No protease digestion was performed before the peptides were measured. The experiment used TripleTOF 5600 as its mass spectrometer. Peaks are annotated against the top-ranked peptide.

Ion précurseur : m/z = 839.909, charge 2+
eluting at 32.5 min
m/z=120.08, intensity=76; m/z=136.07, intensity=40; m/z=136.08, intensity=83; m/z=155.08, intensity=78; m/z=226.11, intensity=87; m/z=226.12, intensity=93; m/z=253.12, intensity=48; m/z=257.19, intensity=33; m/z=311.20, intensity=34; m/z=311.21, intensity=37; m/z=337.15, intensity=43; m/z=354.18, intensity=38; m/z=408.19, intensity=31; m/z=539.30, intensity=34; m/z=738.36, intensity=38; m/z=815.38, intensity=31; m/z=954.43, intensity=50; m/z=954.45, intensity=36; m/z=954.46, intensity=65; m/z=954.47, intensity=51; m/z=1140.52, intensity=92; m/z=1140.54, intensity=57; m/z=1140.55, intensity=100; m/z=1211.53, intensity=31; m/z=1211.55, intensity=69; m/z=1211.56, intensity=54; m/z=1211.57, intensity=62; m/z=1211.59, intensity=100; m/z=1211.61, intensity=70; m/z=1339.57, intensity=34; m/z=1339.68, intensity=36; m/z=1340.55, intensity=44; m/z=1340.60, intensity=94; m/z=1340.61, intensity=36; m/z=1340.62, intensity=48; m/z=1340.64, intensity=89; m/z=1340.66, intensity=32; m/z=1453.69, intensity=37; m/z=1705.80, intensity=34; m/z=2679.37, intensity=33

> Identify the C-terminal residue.
Phenylalanine [F].

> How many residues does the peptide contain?
15 residues long.

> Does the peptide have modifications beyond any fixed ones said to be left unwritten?
No, there is none to report.

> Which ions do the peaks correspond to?
253.12	y2 +SF
954.46	y8
1140.54	y9 +W
1211.57	y10 +A
1340.61	y11 +E
1453.69	y12 +L
155.08	b2 +GP
226.12	b3 +A
1339.68	b12
120.08	Imm-F

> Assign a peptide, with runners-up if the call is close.
GPALEAWTDRELSSF (99%)

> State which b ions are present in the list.
b2, b3 and b12.